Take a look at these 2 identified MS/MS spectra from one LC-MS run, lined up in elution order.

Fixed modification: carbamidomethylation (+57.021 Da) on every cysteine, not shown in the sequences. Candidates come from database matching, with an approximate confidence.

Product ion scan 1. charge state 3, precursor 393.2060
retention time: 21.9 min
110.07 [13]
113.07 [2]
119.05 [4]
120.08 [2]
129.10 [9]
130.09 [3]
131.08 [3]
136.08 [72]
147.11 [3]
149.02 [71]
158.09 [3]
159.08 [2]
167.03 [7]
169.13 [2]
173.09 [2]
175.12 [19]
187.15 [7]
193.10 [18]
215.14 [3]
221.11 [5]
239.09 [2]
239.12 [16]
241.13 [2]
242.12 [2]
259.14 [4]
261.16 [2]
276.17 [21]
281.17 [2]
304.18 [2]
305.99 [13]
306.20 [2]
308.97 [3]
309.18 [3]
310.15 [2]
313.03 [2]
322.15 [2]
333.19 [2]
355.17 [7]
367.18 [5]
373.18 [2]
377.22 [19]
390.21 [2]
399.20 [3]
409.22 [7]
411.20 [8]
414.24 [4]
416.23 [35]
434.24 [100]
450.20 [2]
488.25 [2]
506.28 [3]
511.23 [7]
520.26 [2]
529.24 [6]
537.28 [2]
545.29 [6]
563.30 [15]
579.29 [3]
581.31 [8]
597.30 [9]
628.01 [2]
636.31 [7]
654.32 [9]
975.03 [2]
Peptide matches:
1) ATHTIGYGTTR: 99%
Ion assignments:
m/z 110.07: Imm-H
m/z 131.08: int(GT-CO)
m/z 136.08: Imm-Y
m/z 158.09: y1-NH3
m/z 159.08: int(GT)
m/z 173.09: b2
m/z 175.12: y1
m/z 187.15: int(TI-CO)
m/z 215.14: int(TI)
m/z 221.11: int(TH-H2O)
m/z 239.12: int(TH)
m/z 259.14: y2-NH3
m/z 276.17: y2
m/z 310.15: b3
m/z 377.22: y3
m/z 409.22: int(HTIG)
m/z 411.20: b4
m/z 416.23: y4-H2O
m/z 434.24: y4
m/z 506.28: b5-H2O
m/z 563.30: b6-H2O
m/z 579.29: y5-H2O
m/z 581.31: b6
m/z 597.30: y5
m/z 636.31: y6-H2O
m/z 654.32: y6

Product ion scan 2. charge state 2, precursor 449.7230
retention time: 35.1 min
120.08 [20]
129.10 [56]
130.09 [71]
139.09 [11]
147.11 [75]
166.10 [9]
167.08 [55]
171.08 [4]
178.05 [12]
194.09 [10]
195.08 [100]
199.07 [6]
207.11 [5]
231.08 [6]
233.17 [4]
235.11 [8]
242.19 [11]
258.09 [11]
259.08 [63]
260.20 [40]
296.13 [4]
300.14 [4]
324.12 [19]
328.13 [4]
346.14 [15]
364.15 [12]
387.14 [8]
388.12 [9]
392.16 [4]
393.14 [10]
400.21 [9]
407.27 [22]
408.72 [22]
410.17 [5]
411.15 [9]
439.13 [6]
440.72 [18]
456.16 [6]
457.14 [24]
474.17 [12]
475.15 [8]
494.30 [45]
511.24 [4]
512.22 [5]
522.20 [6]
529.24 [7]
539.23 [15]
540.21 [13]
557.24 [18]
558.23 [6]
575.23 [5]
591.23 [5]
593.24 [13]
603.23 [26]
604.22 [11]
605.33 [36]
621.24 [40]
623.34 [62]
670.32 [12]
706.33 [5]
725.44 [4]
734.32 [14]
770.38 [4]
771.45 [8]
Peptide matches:
1) QM(+15.99)ESFLK: 99%
Ion assignments:
m/z 120.08: Imm-F
m/z 129.10: y1-H2O
m/z 130.09: y1-NH3
m/z 147.11: y1
m/z 207.11: int(SF-CO)
m/z 235.11: int(SF)
m/z 242.19: y2-H2O
m/z 258.09: b2-H2O
m/z 259.08: b2-NH3
m/z 260.20: y2
m/z 346.14: int(ESF-H2O)
m/z 364.15: int(ESF)
m/z 387.14: b3-H2O
m/z 388.12: b3-NH3
m/z 407.27: y3
m/z 440.72: prec-H2O^2
m/z 474.17: b4-H2O
m/z 475.15: b4-NH3
m/z 494.30: y4
m/z 605.33: y5-H2O
m/z 621.24: b5-H2O
m/z 623.34: y5
m/z 734.32: b6-H2O
m/z 770.38: y6

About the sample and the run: Source organism: Homo sapiens. Digest: trypsin. Fragmentation mode: HCD.